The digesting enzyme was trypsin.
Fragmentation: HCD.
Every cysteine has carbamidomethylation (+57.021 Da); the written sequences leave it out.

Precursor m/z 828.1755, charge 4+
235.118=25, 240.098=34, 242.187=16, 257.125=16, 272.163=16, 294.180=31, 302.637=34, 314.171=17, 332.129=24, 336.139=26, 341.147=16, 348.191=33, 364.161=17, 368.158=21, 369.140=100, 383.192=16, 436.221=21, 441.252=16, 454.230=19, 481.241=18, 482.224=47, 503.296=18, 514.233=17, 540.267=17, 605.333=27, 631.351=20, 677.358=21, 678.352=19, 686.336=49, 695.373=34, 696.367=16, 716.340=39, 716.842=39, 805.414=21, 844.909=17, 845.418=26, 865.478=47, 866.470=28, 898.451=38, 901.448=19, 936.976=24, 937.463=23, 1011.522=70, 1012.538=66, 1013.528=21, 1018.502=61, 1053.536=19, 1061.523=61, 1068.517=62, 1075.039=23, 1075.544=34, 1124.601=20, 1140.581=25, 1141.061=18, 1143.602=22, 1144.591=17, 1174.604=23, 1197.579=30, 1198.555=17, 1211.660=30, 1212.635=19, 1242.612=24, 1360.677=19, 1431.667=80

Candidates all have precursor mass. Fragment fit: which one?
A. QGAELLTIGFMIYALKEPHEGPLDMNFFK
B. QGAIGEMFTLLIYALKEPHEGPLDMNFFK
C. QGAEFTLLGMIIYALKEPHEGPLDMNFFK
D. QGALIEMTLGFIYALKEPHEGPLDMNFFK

(A)

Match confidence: 99%
Fragment ions: y2 at 294.180, y3 at 441.252, y5 at 686.336, y9 at 1068.517, y10 at 1197.579, y12 at 1431.667, y12(2+) at 716.340, y14(2+) at 844.909, y15(2+) at 901.448, y16(2+) at 936.976, y17(2+) at 1018.502, y18(2+) at 1075.039, y19(2+) at 1140.581, y21(2+) at 1242.612, b3 at 257.125, b3-NH3 at 240.098, b4-H2O at 368.158, b4-NH3 at 369.140, b5-H2O at 481.241, b5-NH3 at 482.224, b7-H2O at 695.373, b7-NH3 at 696.367, b9-H2O at 865.478, b9-NH3 at 866.470, b10-H2O at 1012.538, b10-NH3 at 1013.528, b11-H2O at 1143.602, b11-NH3 at 1144.591, int(PH) at 235.118, int(LK) at 242.187, int(TIG) at 272.163, int(AEL) at 314.171, int(GFM) at 336.139, int(IYA) at 348.191, int(EPH) at 364.161, int(GPLD) at 383.192, y12(2+) 13C at 716.842, y14(2+) 13C at 845.418, y18(2+) 13C at 1075.544